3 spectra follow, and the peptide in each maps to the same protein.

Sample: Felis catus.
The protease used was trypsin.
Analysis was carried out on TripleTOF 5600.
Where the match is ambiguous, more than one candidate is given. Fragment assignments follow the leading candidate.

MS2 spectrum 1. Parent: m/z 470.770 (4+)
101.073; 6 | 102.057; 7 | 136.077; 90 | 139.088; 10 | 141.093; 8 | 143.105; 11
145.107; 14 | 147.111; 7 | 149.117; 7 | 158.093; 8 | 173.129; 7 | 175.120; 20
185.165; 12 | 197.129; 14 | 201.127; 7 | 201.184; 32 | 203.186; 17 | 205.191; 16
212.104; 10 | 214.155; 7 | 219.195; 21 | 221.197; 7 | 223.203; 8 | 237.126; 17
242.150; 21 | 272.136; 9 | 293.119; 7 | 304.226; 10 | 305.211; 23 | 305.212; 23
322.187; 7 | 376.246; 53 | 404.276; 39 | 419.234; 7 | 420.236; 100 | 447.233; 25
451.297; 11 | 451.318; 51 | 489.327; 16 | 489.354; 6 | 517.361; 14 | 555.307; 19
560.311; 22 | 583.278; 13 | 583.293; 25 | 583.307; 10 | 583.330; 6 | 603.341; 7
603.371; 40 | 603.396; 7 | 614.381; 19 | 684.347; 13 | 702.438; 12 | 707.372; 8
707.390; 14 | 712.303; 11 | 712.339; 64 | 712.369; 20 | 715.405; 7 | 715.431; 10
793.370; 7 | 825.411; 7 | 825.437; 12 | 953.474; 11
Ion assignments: y1 +K[iTRAQ8plex] = 451.32 | y2 +Y = 614.38 | y3 +T = 715.43 | b1 +[iTRAQ8plex]-D = 420.24 | b2 +Y = 583.31 | b3 +E = 712.34 | b4 +L = 825.44 | b5 +Q = 953.47 | a2 = 555.31 | a3 = 684.35 | imm Y = 136.08 | cleaved tag = 305.21
Interpretation: [iTRAQ8plex]-DYELQLVTYK[iTRAQ8plex]
Posterior probability: 99%

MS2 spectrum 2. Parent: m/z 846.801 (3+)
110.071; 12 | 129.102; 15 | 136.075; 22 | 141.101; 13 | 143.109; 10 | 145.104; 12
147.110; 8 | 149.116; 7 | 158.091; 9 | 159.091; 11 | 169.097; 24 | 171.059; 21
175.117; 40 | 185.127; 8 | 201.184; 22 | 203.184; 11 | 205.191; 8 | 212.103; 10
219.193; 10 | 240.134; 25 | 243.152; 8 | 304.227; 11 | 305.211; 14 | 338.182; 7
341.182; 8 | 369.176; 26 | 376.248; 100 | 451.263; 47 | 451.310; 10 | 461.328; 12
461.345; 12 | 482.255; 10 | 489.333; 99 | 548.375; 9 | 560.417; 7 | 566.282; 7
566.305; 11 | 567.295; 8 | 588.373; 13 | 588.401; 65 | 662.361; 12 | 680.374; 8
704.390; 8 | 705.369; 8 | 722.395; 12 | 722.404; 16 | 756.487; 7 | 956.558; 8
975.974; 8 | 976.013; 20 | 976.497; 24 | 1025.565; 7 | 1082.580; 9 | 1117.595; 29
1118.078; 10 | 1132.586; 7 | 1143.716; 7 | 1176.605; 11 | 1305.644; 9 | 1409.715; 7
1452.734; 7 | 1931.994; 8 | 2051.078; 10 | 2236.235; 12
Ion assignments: y1 +R = 175.12 | y2 +Y = 338.18 | y3 +L = 451.26 | y4 +D = 566.28 | y5 +R = 722.40 | y17++ = 976.01 | b1 +[iTRAQ8plex]-A = 376.25 | b2 +L = 489.33 | b3 +V = 588.40 | b5 +PA = 756.49 | b7 +AE = 956.56 | y1-NH3 = 158.09 | y5-H2O = 704.39 | y5-NH3 = 705.37 | y10-NH3 = 1176.61 | y11-NH3 = 1305.64 | y12-NH3 = 1452.73 | a2 = 461.35 | a3 = 560.42 | int PA-CO = 141.10 | int PA = 169.10 | int PAA = 240.13 | int PAAE = 369.18 | int PAAEL = 482.26 | imm Y = 136.08 | cleaved tag = 305.21
Interpretation: [iTRAQ8plex]-ALVPAAELFESGVIDRDLYR
Posterior probability: 99%

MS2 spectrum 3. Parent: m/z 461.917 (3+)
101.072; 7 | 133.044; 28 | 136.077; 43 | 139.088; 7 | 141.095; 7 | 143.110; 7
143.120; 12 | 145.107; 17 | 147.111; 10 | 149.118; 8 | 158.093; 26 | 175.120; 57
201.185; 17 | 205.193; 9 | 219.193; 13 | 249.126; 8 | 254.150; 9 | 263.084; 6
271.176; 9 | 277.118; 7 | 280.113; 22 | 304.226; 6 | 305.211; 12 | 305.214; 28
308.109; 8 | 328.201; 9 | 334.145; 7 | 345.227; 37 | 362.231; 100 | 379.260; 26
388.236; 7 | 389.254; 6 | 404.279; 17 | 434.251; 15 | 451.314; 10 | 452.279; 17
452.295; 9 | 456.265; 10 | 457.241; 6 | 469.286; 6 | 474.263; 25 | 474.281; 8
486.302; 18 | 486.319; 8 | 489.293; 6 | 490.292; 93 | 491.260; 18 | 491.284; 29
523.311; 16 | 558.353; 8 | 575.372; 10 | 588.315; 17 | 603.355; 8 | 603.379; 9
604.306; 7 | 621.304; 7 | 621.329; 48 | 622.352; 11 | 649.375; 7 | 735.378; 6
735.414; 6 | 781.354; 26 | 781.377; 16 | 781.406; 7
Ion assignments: y1 +R = 175.12 | y3 +GL = 345.23 | y4 +E = 474.26 | y5 +F = 621.33 | y6 +C[Carbamidomethyl] = 781.38 | b1 +[iTRAQ8plex]-G = 362.23 | b2 +Q = 490.29 | b3 +L = 603.38 | y1-NH3 = 158.09 | y2-NH3 = 271.18 | y3-NH3 = 328.20 | y4-H2O = 456.27 | y4-NH3 = 457.24 | y5-NH3 = 604.31 | a3 = 575.37 | int FE-CO = 249.13 | int FE = 277.12 | int C[Carbamidomethyl]F-CO = 280.11 | int C[Carbamidomethyl]F = 308.11 | imm Q = 101.07 | imm C(cam) = 133.04 | cleaved tag = 305.21
Interpretation: [iTRAQ8plex]-GQLC[Carbamidomethyl]FEGLR
Posterior probability: 99%

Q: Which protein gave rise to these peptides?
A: Plectin (PYGM, A0ABI7VTX6).